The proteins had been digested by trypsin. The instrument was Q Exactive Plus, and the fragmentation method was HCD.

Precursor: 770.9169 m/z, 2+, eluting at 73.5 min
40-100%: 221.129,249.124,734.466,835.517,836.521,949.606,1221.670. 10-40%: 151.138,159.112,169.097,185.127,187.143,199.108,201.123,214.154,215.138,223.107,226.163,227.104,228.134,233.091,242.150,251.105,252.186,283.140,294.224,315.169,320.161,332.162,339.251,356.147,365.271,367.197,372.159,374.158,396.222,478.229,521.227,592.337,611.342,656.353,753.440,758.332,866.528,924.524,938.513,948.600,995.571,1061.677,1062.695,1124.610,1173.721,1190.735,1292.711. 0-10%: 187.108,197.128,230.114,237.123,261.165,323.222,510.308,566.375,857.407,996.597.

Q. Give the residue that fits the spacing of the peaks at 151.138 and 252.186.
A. A gap of 101.048 fits threonine (T), residue mass 101.048.

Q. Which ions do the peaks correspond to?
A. 151.14 = y1+ +K[Label:2H(4)], 252.19 = y2+ +T, 365.27 = y3+ +L, 753.44 = y7+, 866.53 = y8+ +I, 995.57 = y9+ +E, 1124.61 = y10+ +E, 1221.67 = y11+ +P, 611.34 = y11++, 1292.71 = y12+ +A, 249.12 = b2+ +TF, 320.16 = b3+ +A, 857.41 = b8-H2O+, 221.13 = a2+, 356.15 = int(PEE)

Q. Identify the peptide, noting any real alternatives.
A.
- TFAPEEISAMVLTK[Label:2H(4)]: 0.99

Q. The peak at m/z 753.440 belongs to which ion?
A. The peak at m/z 753.440 is the ion y7+, which here means the last 7 residues (SAMVLTK), charge 1+.